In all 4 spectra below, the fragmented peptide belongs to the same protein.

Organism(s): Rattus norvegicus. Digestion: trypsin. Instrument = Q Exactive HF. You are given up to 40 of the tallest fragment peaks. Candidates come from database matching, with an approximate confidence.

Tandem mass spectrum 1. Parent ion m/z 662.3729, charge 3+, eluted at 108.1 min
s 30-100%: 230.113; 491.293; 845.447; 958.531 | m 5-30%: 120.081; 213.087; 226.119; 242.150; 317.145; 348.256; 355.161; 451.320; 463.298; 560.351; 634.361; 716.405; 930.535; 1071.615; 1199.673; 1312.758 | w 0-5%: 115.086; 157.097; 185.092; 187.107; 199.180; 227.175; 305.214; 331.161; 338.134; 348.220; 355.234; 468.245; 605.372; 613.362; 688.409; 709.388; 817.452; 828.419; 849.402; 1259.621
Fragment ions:
  157.097 internal SP-CO
  185.092 internal SP
  187.107 internal SV
  199.180 internal LL-CO
  213.087 y2-NH3
  226.119 internal PQ
  227.175 internal LL
  230.113 y2
  242.150 internal LQ
  305.214 cleaved tag
  317.145 y3
  331.161 internal GSVS
  355.161 internal PQE
  355.234 internal LLQ
  463.298 a1
  468.245 internal PQEL
  491.293 b1
  560.351 a2
  688.409 a3
  709.388 internal PQELLQ
  716.405 b3
  817.452 a4
  828.419 b4-NH3
  845.447 b4
  930.535 a5
  958.531 b5
  1071.615 b6
  1199.673 b7
  1312.758 b8
Proposed peptide: [+304.2071]-WPQELLQLLGSVSPN [almost certain, 99%]

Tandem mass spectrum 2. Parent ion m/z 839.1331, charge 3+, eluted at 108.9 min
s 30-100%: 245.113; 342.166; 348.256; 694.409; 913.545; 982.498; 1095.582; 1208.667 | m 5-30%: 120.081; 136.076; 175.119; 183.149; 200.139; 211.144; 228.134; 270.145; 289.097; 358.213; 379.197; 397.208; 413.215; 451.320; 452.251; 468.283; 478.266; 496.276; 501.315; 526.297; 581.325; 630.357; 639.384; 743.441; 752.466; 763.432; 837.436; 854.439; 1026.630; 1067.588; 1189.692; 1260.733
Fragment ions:
  120.081 imm. F
  183.149 internal LP-CO
  211.144 internal LP
  245.113 y2
  289.097 internal C[+57.0215]Q
  342.166 y3
  358.213 internal PLF
  397.208 internal PPTT
  496.276 internal PPTTV
  581.325 b2
  694.409 b3
  837.436 y8
  854.439 b4
  982.498 b5
  1067.588 a6
  1095.582 b6
  1208.667 b7
Proposed peptide: [+304.2071]-FELC[+57.0215]QLLPLFLPPTTVPPE [almost certain, 99%]

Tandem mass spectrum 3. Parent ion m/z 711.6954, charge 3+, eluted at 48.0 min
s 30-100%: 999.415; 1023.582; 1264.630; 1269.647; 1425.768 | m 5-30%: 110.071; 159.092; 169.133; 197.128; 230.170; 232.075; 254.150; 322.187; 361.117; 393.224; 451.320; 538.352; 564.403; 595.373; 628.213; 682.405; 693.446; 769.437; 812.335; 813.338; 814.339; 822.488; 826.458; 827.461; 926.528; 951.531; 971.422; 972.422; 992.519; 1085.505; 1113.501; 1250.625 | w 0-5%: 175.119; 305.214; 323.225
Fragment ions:
  110.071 imm. H
  159.092 imm. W
  254.150 internal PVG
  305.214 cleaved tag
  322.187 b3
  393.224 b4
  451.320 y1
  538.352 y2
  595.373 y3
  682.405 y4
  769.437 y5
  812.335 b8
  826.458 y6
Proposed peptide: LAHAC[+57.0215]GSDWIPVGSSGSK[+304.2071] [almost certain, 99%]

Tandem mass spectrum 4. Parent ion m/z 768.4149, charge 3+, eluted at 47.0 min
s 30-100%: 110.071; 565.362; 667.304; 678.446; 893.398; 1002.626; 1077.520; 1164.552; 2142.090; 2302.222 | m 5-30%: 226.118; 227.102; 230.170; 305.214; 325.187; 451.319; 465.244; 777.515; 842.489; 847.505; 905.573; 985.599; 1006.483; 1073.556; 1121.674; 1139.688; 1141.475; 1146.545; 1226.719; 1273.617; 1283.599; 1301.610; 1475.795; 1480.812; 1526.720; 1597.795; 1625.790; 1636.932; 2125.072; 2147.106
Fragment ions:
  110.071 imm. H
  226.118 internal PQ
  227.102 internal PE
  305.214 cleaved tag
  325.187 internal PQV
  451.319 y1
  465.244 b1
  565.362 y2
  667.304 b3
  678.446 y3
  777.515 y4
  893.398 b5
  905.573 y5
  985.599 y6-NH3
  1002.626 y6
  1006.483 b6
  1077.520 b7
  1139.688 y7
  1146.545 b8-H2O
  1164.552 b8
  1226.719 y8
  1273.617 a9
  1283.599 b9-H2O
  1301.610 b9
  1526.720 b11
  1597.795 a12
  1625.790 b12
  1636.932 y12
Proposed peptide: [+304.2071]-C[+57.0215]SDPELASHPQVLNK[+304.2071] [almost certain, 99%]

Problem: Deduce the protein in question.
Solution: Neurochondrin (Ncdn, O35095).

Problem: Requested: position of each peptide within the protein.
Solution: CSDPELASHPQVLNK (115-129), FELCQLLPLFLPPTTVPPE (238-256), LAHACGSDWIPVGSSGSK (288-305), WPQELLQLLGSVSPN (663-677).

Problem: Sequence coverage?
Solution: Sequence coverage is 9% (67 of 729 residues).